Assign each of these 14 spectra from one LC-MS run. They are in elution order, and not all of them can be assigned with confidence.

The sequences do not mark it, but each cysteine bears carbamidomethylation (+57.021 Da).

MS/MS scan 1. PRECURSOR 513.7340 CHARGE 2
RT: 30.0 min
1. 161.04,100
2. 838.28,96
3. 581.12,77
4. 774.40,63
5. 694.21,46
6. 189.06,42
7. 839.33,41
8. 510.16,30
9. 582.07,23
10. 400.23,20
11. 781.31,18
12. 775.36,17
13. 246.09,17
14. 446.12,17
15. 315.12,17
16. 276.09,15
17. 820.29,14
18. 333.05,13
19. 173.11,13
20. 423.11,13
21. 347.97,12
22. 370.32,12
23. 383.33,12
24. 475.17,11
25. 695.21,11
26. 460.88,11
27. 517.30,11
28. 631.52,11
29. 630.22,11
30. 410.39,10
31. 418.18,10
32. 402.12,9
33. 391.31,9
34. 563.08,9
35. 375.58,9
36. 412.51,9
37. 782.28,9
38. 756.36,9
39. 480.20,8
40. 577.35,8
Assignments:
- 276.09: y2 +EK
- 423.11: y3 +M(ox)
- 510.16: y4 +S
- 581.12: y5 +A
- 694.21: y6 +L
- 781.31: y7 +S
- 391.31: y7²⁺
- 838.28: y8 +G
- 189.06: b2 +GM
- 246.09: b3 +G
- 333.05: b4 +S
- 446.12: b5 +L
- 517.30: b6 +A
- 820.29: y8-H2O
- 315.12: b4-H2O
- 161.04: a2
- 418.18: a5
- 582.07: y5+i
- 695.21: y6+i
- 782.28: y7+i
- 839.33: y8+i
Possible identities:
1. GMGSLASM(ox)EK (prob. 0.99)

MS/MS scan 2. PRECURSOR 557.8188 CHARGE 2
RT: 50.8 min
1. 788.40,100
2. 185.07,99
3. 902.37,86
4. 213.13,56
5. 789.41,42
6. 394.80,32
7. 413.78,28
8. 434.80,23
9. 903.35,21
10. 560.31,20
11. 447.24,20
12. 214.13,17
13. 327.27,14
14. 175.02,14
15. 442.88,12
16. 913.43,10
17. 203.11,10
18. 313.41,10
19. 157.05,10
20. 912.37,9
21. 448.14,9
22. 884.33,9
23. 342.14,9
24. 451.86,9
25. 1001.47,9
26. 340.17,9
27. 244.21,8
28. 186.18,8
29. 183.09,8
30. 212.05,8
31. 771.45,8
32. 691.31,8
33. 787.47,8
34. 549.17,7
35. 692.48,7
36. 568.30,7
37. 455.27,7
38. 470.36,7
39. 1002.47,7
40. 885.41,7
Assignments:
- 447.24: y4
- 560.31: y5 +I
- 691.31: y6 +M
- 788.40: y7 +P
- 394.80: y7²⁺
- 902.37: y8 +N
- 451.86: y8²⁺
- 1001.47: y9 +V
- 213.13: b2 +IV
- 327.27: b3 +N
- 771.45: y7-NH3
- 442.88: y8-H2O²⁺
- 185.07: a2
- 789.41: y7+i
- 903.35: y8+i
- 1002.47: y9+i
Possible identities:
1. IVNPMIQATK (prob. 0.99)

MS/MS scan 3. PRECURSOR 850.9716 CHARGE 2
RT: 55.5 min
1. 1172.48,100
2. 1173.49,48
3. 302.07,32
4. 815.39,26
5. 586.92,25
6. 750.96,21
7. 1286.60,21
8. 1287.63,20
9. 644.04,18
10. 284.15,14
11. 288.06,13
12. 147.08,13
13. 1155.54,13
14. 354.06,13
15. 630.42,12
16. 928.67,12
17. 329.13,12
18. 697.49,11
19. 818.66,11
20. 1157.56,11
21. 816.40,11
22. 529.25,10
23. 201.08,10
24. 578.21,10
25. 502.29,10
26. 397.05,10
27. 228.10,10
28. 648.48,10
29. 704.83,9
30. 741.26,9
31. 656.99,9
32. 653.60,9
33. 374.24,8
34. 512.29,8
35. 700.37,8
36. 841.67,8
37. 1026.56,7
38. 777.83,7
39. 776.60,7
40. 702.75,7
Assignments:
- 147.08: y1 +K
- 374.24: y3 +QV
- 502.29: y4 +K
- 630.42: y5 +Q
- 1172.48: y10
- 586.92: y10²⁺
- 1286.60: y11 +N
- 644.04: y11²⁺
- 700.37: y12²⁺ +L
- 750.96: y13²⁺ +T
- 201.08: b2 +AE
- 302.07: b3 +T
- 529.25: b5 +LN
- 777.83: b14²⁺
- 228.10: y2-H2O
- 1155.54: y10-NH3
- 284.15: b3-H2O
- 397.05: b4-H2O
- 512.29: b5-NH3
- 815.39: y7 or y14²⁺
- 1173.49: y10+i
- 1287.63: y11+i
Possible identities:
1. AETLNPFLNAQKQVK (prob. 0.99)

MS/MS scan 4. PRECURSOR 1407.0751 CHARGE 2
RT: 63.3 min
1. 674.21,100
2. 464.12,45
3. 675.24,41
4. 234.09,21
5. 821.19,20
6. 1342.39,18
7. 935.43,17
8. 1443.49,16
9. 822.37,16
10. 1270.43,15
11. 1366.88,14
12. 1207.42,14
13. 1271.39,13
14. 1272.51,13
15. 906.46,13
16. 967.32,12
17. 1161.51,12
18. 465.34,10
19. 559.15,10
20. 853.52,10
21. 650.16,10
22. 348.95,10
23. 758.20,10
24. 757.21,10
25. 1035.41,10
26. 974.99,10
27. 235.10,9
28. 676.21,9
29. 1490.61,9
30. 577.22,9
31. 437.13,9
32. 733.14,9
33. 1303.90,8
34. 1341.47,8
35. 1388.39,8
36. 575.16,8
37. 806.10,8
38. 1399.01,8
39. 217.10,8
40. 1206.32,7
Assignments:
- 234.09: y2 +SK
- 348.95: y3 +D
- 464.12: y4 +D
- 577.22: y5 +I
- 674.21: y6 +P
- 821.19: y7 +M(ox)
- 935.43: y8 +N
- 1270.43: y11 +GDY
- 1341.47: y12 +A
- 650.16: b7
- 967.32: b10 +TTD
- 217.10: y2-NH3
- 559.15: y5-H2O
- 575.16: b6-H2O
- 733.14: b8-H2O
- 1399.01: precursor-NH3²⁺
- 675.24: y6+i
- 1271.39: y11+i
Possible identities:
1. GVSM(ox)SDGTTDFQETAGDYNM(ox)PIDDSK (prob. 0.90)

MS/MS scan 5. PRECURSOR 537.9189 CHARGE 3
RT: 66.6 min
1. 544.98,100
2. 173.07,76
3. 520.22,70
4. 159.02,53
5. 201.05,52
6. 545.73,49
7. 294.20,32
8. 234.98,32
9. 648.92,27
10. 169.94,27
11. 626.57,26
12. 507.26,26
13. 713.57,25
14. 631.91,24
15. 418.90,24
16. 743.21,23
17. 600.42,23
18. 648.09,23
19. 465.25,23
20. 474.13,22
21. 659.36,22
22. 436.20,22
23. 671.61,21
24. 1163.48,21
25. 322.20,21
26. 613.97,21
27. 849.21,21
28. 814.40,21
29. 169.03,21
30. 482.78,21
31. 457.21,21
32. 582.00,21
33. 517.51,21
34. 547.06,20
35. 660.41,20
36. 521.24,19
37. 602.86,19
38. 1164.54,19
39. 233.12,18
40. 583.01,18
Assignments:
- 294.20: y2 +FK
- 1163.48: y9
- 631.91: y10²⁺ +V
- 713.57: y11²⁺ +Y
- 322.20: a2
- 520.22: y4 or b4
- 547.06: y8²⁺ or b8²⁺
- 159.02: imm(W)
- 1164.54: y9+i
Possible identities:
1. WYVACQFHPEFK (prob. 0.99)

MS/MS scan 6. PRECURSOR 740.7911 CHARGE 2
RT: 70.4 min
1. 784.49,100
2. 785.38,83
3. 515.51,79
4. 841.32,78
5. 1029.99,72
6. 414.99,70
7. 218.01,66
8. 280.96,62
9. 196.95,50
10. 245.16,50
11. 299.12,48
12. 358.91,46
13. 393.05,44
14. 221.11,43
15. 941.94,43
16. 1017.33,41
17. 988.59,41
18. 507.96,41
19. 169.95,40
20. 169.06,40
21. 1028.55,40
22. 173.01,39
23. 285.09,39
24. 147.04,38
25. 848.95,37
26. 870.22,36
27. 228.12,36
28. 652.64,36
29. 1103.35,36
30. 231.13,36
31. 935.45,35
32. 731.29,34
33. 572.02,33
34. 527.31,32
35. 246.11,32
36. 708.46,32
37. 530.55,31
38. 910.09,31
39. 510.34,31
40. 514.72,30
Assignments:
- 147.04: y1 +K
- 870.22: y6
- 1017.33: y7 +M(ox)
- 393.05: b3 +NMM(ox)
- 228.12: b2-H2O
- 218.01: a2
Possible identities:
1. NMM(ox)AM(ox)WQDMYK (prob. 0.50)
2. NMM(ox)AMWQDM(ox)YK (prob. 0.35)
3. something unlisted (prob. 0.15)

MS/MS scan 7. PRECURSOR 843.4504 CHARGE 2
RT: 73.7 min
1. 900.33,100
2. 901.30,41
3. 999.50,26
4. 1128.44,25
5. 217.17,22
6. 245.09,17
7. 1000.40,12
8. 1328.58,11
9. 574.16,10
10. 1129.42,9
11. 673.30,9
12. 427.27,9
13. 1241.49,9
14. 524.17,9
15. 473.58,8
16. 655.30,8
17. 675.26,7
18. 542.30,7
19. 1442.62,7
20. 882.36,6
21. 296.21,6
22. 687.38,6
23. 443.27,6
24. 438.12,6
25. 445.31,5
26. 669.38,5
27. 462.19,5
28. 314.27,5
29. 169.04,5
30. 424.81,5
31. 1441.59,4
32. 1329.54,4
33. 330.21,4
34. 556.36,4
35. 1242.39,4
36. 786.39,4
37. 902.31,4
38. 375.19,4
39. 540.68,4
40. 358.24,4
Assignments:
- 375.19: y4
- 462.19: y5 +S
- 675.26: y8 +GGV
- 900.33: y10 +PQ
- 999.50: y11 +V
- 1128.44: y12 +E
- 1241.49: y13 +L
- 1328.58: y14 +S
- 1441.59: y15 +L
- 245.09: b2 +IM
- 358.24: b3 +L
- 445.31: b4 +S
- 687.38: b6 +LE
- 882.36: y10-H2O
- 427.27: b4-H2O
- 669.38: b6-H2O
- 217.17: a2
- 330.21: a3
- 901.30: y10+i
- 1000.40: y11+i
- 1129.42: y12+i
- 1242.39: y13+i
- 1329.54: y14+i
Possible identities:
1. IMLSLEVPQGGVSGGNK (prob. 0.99)

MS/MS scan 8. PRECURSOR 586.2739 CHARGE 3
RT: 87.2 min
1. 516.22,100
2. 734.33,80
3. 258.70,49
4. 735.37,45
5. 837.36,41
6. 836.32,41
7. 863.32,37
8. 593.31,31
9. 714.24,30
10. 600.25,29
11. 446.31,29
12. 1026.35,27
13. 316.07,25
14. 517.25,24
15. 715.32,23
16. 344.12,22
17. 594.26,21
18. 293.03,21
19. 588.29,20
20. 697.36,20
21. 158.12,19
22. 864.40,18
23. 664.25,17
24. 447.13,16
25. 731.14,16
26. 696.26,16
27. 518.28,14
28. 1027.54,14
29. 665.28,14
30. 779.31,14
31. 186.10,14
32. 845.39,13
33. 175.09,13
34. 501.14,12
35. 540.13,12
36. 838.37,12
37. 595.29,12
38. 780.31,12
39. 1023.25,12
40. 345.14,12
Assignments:
- 175.09: y1 +R
- 516.22: y4 +PIM
- 258.70: y4²⁺
- 734.33: y6 +FA
- 863.32: y7 +E
- 1026.35: y8 +Y
- 186.10: b2 +NA
- 501.14: b5 +EGE
- 600.25: b6 +V
- 731.14: b7 +M
- 1023.25: b9 +YE
- 344.12: a4
- 517.25: y4+i
- 735.37: y6+i
- 864.40: y7+i
- 1027.54: y8+i
Possible identities:
1. NAEGEVMYEFAPIMR (prob. 0.99)

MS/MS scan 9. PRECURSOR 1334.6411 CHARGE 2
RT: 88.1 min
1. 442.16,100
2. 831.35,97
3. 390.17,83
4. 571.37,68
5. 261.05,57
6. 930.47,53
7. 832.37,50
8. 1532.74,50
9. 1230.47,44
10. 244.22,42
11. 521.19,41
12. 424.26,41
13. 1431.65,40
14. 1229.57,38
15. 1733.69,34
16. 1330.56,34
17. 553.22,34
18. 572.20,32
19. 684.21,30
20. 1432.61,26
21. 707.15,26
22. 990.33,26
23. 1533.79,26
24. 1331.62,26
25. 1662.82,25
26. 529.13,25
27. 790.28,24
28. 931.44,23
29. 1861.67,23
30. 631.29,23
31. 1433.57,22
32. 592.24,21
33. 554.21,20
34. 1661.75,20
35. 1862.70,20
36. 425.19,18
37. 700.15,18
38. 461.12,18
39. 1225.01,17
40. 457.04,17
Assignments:
- 244.22: y2 +PK
- 442.16: y4 +PT
- 571.37: y5 +E
- 684.21: y6 +I
- 831.35: y7 +F
- 930.47: y8 +V
- 1229.57: y11 +GEI
- 1330.56: y12 +T
- 1431.65: y13 +T
- 1532.74: y14 +T
- 1661.75: y15 +E
- 261.05: b2 +M(ox)L
- 390.17: b3 +E
- 521.19: b4 +M
- 592.24: b5 +A
- 553.22: y5-H2O
- 790.28: b7-NH3
- 990.33: b9-NH3
- 572.20: y5+i
- 832.37: y7+i
- 1331.62: y12+i
- 1432.61: y13+i
- 1533.79: y14+i
- 1662.82: y15+i
Possible identities:
1. M(ox)LEMANTEAETTTGEIVFIEPTPK (prob. 0.98)

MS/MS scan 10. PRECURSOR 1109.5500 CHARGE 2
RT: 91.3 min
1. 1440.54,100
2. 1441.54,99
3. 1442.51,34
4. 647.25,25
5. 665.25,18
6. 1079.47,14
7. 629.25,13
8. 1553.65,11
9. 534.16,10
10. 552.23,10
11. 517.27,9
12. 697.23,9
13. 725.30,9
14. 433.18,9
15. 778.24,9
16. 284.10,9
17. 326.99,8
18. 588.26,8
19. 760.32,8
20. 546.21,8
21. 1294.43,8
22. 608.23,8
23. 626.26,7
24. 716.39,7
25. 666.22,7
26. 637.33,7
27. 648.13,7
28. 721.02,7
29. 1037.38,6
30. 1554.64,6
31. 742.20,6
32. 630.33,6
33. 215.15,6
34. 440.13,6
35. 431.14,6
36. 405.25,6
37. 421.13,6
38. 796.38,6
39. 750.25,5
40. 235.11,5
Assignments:
- 517.27: y4
- 588.26: y5 +A
- 716.39: y6 +Q
- 1079.47: y9 +SFE
- 1440.54: y12 +PTY
- 721.02: y12²⁺
- 1553.65: y13 +I
- 215.15: b2 +IT
- 665.25: b6
- 778.24: b7 +I
- 284.10: b3-H2O
- 431.14: b4-H2O
- 647.25: b6-H2O
- 760.32: b7-H2O
- 421.13: a4
- 637.33: a6
- 750.25: a7
- 648.13: b6-H2O+i
- 666.22: b6+i
- 1441.54: y12+i
- 1554.64: y13+i
Possible identities:
1. ITSFSEIPTYSFEQALQEK (prob. 0.90)

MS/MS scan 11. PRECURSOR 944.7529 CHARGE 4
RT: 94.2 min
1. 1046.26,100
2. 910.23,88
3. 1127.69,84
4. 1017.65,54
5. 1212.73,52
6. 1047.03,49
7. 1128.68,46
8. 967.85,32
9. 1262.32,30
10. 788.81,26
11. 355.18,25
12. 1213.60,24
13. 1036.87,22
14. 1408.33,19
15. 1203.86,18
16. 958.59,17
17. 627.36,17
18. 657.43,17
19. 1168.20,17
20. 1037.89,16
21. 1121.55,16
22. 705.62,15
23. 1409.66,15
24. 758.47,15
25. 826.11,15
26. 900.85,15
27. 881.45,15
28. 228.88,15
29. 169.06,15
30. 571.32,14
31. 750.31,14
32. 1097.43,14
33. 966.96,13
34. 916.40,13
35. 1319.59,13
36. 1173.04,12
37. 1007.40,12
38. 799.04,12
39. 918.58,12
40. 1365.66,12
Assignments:
- 355.18: y3 +AHK
- 826.11: y16²⁺
- 910.23: y18²⁺ +PA
- 966.96: y19²⁺ +N
- 1017.65: y20²⁺ +T
- 1046.26: y21²⁺ +G
- 1127.69: y22²⁺ +Y
- 1212.73: y24²⁺ +GI
- 1262.32: y25²⁺ +V
- 627.36: b6
- 1409.66: b14
- 705.62: b14²⁺
- 169.06: b2-NH3
- 916.40: a9
Possible identities:
1. NAELAQM(ox)GIPVIVGIYGTNPAGGGYHSISPTILIAHK (prob. 0.90)

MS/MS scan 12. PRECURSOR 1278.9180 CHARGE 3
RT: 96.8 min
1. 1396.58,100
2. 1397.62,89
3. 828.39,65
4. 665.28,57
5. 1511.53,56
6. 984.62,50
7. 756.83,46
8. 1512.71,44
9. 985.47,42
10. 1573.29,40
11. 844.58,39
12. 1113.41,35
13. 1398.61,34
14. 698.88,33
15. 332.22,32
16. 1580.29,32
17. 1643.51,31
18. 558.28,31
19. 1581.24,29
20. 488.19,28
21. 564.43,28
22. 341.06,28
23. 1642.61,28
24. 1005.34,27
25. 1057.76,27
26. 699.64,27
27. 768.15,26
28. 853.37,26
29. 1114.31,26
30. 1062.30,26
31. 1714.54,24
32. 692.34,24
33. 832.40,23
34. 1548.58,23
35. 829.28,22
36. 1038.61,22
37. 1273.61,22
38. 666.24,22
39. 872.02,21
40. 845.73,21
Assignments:
- 564.43: y6
- 665.28: y7 +T
- 828.39: y8 +Y
- 984.62: y10 +GV
- 1113.41: y11 +E
- 1396.58: y14 +PDA
- 698.88: y14²⁺
- 1511.53: y15 +D
- 1642.61: y16 +M
- 1580.29: y30²⁺
- 332.22: b3 +EAM
- 853.37: b15²⁺
- 666.24: y7+i
- 829.28: y8+i
- 1114.31: y11+i
- 1397.62: y14+i
- 1512.71: y15+i
- 1643.51: y16+i
Possible identities:
1. EAMLCAPATDNRM(ox)DLFLGVAMDPDAEGVYTTGTSAK (prob. 0.75)
2. EAMLCAPATDNRMDLFLGVAM(ox)DPDAEGVYTTGTSAK (prob. 0.05)
3. EAM(ox)LCAPATDNRMDLFLGVAMDPDAEGVYTTGTSAK (prob. 0.05)

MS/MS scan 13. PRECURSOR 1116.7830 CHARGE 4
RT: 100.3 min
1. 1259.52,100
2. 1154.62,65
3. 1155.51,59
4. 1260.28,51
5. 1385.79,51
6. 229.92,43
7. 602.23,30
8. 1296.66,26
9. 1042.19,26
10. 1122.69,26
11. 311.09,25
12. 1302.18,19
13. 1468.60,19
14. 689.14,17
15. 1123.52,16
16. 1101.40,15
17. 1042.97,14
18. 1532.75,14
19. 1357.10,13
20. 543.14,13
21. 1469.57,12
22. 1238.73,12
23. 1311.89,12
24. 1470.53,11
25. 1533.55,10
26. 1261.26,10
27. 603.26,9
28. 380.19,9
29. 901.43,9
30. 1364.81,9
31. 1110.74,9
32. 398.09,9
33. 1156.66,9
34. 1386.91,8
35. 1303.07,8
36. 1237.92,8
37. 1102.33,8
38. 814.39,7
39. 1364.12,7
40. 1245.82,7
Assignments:
- 602.23: y5
- 814.39: y7 +IV
- 901.43: y8 +S
- 1532.75: y13
- 1042.19: y18²⁺
- 1154.62: y20²⁺ +PK
- 1110.74: y28³⁺
- 1259.52: y32³⁺
- 1302.18: y33³⁺ +Q
- 1385.79: y35³⁺ +SY
- 311.09: b2 +YM(ox)
- 398.09: b3 +S
- 689.14: b5 +YQ
- 380.19: b3-H2O
- 543.14: b4-H2O
- 603.26: y5+i
- 1533.55: y13+i
Possible identities:
1. YM(ox)SYQPAYDLEFFRVDDPKPPQLDPEELYSIVPM(ox)NPK (prob. 0.90)

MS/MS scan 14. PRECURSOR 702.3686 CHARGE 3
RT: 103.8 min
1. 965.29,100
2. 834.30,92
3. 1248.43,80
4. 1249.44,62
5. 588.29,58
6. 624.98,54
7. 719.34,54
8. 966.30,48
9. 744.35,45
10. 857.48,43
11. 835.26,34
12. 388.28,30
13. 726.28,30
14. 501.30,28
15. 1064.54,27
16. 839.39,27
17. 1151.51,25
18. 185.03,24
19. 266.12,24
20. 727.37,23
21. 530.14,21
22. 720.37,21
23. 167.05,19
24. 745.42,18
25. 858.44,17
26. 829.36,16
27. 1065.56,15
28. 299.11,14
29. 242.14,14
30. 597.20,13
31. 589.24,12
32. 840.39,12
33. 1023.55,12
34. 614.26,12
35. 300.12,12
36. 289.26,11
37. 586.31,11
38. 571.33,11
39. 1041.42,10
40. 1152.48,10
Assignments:
- 289.26: y2 +NR
- 388.28: y3 +V
- 501.30: y4 +L
- 588.29: y5 +S
- 719.34: y6 +M
- 834.30: y7 +D
- 965.29: y8 +M
- 1064.54: y9 +V
- 1151.51: y10 +S
- 1248.43: y11 +P
- 624.98: y11²⁺
- 242.14: b2 +LQ
- 299.11: b3 +G
- 597.20: b7
- 744.35: b8 +F
- 857.48: b9 +I
- 1041.42: b11 +PS
- 726.28: b8-H2O
- 839.39: b9-H2O
- 1023.55: b11-H2O
- 589.24: y5+i
- 720.37: y6+i
- 745.42: b8+i
- 835.26: y7+i
- 858.44: b9+i
- 966.30: y8+i
- 1065.56: y9+i
- 1152.48: y10+i
- 1249.44: y11+i
Possible identities:
1. LQGIGAGFIPSVMDMSLVNR (prob. 0.99)

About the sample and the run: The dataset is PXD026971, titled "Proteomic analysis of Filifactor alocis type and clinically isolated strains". The origin of the sample is Filifactor alocis. The protease used was trypsin. The fragmentation method was HCD, and the measurements were made on Orbitrap Fusion. Expect fragment mass errors of up to 0.5 m/z.